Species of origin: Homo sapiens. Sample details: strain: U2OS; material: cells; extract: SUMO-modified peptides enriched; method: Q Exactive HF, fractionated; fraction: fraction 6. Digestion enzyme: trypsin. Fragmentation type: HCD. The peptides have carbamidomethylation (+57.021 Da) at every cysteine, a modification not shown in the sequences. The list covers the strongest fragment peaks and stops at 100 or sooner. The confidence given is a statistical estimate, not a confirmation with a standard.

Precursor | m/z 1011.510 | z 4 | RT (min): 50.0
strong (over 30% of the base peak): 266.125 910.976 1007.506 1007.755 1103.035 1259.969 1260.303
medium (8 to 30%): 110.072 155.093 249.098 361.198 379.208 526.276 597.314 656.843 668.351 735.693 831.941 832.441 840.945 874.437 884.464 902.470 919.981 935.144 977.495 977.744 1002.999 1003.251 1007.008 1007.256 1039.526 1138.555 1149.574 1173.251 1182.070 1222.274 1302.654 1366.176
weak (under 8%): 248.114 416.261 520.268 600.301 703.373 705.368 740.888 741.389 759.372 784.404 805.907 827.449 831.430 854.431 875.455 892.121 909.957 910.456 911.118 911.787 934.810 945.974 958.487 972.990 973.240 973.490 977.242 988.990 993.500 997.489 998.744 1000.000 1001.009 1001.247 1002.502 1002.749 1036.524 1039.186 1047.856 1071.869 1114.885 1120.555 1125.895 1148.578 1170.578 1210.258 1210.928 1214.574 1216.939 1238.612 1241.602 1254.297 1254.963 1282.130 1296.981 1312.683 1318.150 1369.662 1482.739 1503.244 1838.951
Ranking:
1. HQLFAAPYRDLPASLSAPMSAAHQLQAMHAQSAELQR [99%]
Modified residues: none
Calculated mass: 4042.0054 Da
Matched intensity: 85%
Bond coverage: 28 of 36
From protein: Atrophin-1 (ATN1, P54259)
Measured neutral mass: 4042.011 Da
Residues whose order the peaks leave open: P7-Y8, R9-D10, P18-M19, S20-A21, S32-E34, L35-R37
Peak annotations: 110.072 imm H, 248.114 b2-H2O+, 249.098 b2-NH3+, 266.125 b2+, 361.198 b3-H2O+, 379.208 b3+, 416.261 y3+, 520.268 y9++, 526.276 b4+, 597.314 b5+, 600.301 b10++, 656.843 b11++, 668.351 b6+, 703.373 y6+, 705.368 b12++, 735.693 y20+++, 740.888 b13++, 741.389 b13++ iso1, 759.372 y21+++, 784.404 b14++, 805.907 y14++, 831.430 y7+, 831.941 b15-H2O++, 832.441 b15-H2O++ iso1, 840.945 b15++, 854.431 b24+++, 874.437 y15++, 875.455 b16-H2O++, 884.464 b16++, 892.121 b25+++, 902.470 y8+, 909.957 y16++, 910.456 b8-H2O+, 910.976 b17-H2O++, 911.118 y26+++, 919.981 b17++, 934.810 b26+++, 935.144 b26+++ iso1, 958.487 b27+++, 977.242 y36++++, 977.495 y36++++ iso1, 977.744 y36++++ iso2, 988.990 y18++, 1007.008 prec-H2O++++, 1007.256 prec-NH3++++, 1007.506 prec-NH3++++ iso1, 1007.755 prec-NH3++++ iso2, 1039.186 y29+++, 1039.526 y9+, 1047.856 b29+++, 1103.035 y20++, 1125.895 y31+++, 1138.555 y21++, 1148.578 b22++, 1149.574 y32+++, 1170.578 y10+, 1173.251 y33+++, 1182.070 y22++, 1222.274 y34+++, 1238.612 y23++, 1241.602 y11+, 1259.969 y35+++, 1260.303 y35+++ iso1, 1282.130 y24++, 1302.654 y36+++, 1312.683 b11+, 1366.176 y26++, 1369.662 y12+, 1482.739 y13+, 1838.951 b17+